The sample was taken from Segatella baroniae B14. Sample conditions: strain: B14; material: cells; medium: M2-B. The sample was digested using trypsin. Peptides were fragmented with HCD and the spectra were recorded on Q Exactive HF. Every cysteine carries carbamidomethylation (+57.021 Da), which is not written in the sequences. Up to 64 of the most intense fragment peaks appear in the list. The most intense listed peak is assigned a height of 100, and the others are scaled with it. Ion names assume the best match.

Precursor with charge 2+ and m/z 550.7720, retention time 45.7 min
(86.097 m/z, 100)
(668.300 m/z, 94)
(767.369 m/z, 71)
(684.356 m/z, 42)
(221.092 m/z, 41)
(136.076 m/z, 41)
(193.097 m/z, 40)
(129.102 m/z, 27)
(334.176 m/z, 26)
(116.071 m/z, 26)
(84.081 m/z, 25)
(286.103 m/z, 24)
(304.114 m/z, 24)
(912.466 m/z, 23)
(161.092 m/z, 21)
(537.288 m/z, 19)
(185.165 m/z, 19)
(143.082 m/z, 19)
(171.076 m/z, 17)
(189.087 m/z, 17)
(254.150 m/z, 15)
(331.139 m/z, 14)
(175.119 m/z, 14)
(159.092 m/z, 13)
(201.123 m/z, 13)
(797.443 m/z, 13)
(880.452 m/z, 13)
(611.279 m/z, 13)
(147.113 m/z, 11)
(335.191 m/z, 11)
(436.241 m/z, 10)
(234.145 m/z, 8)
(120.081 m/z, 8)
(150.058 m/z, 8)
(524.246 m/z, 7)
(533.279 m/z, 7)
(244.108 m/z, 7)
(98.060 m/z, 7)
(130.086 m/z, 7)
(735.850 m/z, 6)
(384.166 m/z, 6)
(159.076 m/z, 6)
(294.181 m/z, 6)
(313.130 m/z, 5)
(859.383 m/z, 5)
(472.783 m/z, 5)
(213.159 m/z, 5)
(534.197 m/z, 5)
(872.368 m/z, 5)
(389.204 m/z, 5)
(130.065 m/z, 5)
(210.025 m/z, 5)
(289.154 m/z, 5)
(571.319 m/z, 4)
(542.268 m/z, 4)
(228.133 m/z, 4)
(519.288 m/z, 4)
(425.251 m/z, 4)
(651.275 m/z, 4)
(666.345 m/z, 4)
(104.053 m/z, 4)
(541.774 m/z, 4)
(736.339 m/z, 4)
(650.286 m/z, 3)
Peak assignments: 147.113 y1 | 234.145 y2 | 335.191 y3 | 436.241 y4 | 537.288 y5 | 684.356 y6 | 797.443 y7 | 912.466 y8 | 189.087 b2 | 304.114 b3 | 129.102 y1-H2O | 130.086 y1-NH3 | 666.345 y6-H2O | 171.076 b2-H2O | 286.103 b3-H2O | 161.092 a2 | 541.774 prec-H2O²⁺ | 542.268 prec-NH3²⁺ | 84.081 imm(K-NH3) | 86.097 imm(L/I) | 120.081 imm(F)
Peptide matches:
  STDIFTTTSK 90%
Modified residues: none
Intensity explained: 41%
Bonds covered: 8 of 9
Protein's organism: Segatella baroniae
Observed mass: 1099.529 Da